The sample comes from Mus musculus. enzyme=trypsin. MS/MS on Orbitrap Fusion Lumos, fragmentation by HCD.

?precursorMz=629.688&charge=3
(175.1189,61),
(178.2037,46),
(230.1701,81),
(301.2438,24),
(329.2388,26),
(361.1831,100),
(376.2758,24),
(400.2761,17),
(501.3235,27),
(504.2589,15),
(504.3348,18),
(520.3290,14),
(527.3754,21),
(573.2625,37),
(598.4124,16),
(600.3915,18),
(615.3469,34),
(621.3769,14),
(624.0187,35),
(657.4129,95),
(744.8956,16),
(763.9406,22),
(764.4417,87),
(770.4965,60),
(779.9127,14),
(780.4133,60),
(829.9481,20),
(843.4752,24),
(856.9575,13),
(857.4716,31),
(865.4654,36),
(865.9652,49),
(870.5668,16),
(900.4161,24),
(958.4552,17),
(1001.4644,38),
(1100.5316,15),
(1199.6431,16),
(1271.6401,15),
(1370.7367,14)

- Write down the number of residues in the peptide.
  16 residues long.

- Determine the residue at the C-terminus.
  R, arginine.

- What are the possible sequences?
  {"[TMT6plex]-VATVGLVTSTRPDGER": "99%"}

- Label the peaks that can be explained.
  * 361.1831 = y3
* 657.4129 = b5
* 230.1701 = whole tag
* 175.1189 = y1
* 770.4965 = b6
* 1001.4644 = y9-NH3
* 573.2625 = y5
* 624.0187 = p-NH3+++
* 501.3235 = b3
* 329.2388 = b1
* 900.4161 = y8-NH3
* 301.2438 = a1
* 763.9406 = b13++
* 600.3915 = b4
* 400.2761 = b2
* 1100.5316 = y10-NH3
* 779.9127 = y15++

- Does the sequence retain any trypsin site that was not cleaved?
  None were missed.